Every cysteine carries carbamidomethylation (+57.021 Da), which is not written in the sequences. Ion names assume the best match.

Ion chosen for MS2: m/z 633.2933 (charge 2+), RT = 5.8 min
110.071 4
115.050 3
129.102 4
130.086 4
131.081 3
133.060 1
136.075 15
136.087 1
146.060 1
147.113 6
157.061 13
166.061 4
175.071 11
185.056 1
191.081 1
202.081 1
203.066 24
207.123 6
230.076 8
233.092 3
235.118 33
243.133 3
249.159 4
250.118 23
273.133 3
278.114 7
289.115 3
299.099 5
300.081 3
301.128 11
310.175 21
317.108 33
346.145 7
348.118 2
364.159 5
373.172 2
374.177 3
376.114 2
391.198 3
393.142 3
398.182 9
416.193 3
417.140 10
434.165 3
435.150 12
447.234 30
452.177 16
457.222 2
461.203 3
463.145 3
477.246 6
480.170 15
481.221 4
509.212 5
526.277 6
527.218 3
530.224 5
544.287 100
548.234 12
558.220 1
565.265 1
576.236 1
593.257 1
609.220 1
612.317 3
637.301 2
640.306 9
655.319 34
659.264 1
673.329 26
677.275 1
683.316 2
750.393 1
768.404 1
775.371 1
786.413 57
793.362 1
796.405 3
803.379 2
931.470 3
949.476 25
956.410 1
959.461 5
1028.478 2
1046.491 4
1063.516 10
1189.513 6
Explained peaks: 110.071 -> imm. H, 129.102 -> y1-H2O, 130.086 -> y1-NH3, 136.075 -> imm. Y, 147.113 -> y1, 175.071 -> a2, 185.056 -> b2-H2O, 202.081 -> int. DN-CO, 203.066 -> b2, 207.123 -> int. PH-CO, 230.076 -> int. DN, 235.118 -> int. PH, 243.133 -> int. IE, 250.118 -> int. NY-CO, 273.133 -> int. HY-CO, 278.114 -> int. NY, 289.115 -> a3, 299.099 -> b3-H2O, 300.081 -> b3-NH3, 301.128 -> int. HY, 310.175 -> y2, 317.108 -> b3, 364.159 -> int. EPH, 391.198 -> int. NYI, 393.142 -> int. DNY, 398.182 -> int. PHY, 447.234 -> y3, 452.177 -> a4, 463.145 -> b4-NH3, 477.246 -> int. IEPH, 480.170 -> b4, 526.277 -> y4-H2O, 544.287 -> y4, 565.265 -> a5, 593.257 -> b5, 655.319 -> y5-H2O, 673.329 -> y5, 768.404 -> y6-H2O, 786.413 -> y6, 931.470 -> y7-H2O, 949.476 -> y7, 956.410 -> b8, 1046.491 -> y8-NH3, 1063.516 -> y8
Potential peptides:
1. SDNYIEPHYK (0.99)
Mods: none
Cleavages seen: 8 of 9
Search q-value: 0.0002
Observed mass: 1264.572 Da
Order not shown by the fragments: S1-D2

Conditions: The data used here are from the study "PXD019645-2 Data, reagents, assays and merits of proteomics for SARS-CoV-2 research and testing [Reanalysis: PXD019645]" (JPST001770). The protease here was trypsin. Tandem mass spectra were obtained on Orbitrap Fusion Lumos.